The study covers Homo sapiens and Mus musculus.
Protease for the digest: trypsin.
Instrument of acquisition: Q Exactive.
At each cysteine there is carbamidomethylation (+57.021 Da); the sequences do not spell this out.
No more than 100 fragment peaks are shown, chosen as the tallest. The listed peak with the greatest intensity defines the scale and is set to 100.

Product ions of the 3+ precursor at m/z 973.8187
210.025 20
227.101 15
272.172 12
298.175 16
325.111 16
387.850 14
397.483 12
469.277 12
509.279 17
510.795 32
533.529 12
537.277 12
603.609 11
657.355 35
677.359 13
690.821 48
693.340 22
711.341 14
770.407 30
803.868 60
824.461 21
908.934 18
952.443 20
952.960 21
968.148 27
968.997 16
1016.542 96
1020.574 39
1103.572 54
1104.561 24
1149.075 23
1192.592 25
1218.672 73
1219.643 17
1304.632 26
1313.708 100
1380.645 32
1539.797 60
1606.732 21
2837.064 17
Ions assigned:
m/z 272.172: y2
m/z 677.359: y5
m/z 1016.542: y8
m/z 1103.572: y9
m/z 1313.708: y11
m/z 657.355: y11++
m/z 1539.797: y13
m/z 770.407: y13++
m/z 537.277: b5
m/z 711.341: b7
m/z 1380.645: b13
m/z 690.821: b13++
m/z 1606.732: b15
m/z 803.868: b15++
m/z 908.934: b17++
m/z 952.443: b18++
m/z 693.340: b7-H2O
m/z 1104.561: b11-H2O
m/z 509.279: a5
m/z 968.148: p-NH3+++
m/z 227.101: int. PE
m/z 298.175: int. PLS
Top candidate: ALQSHSSPEGKEEPEPLSPELEYIPR
Probability: 90%
PTMs: none
Elemental formula: C128H199N33O45
Monoisotopic mass: 2918.4298 Da
Bond coverage: 8 of 25
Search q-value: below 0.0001
Protein match: Probable thioesterase PNKD (PNKD, Q8N490)
Species: Homo sapiens
Measured neutral mass: 2918.434 Da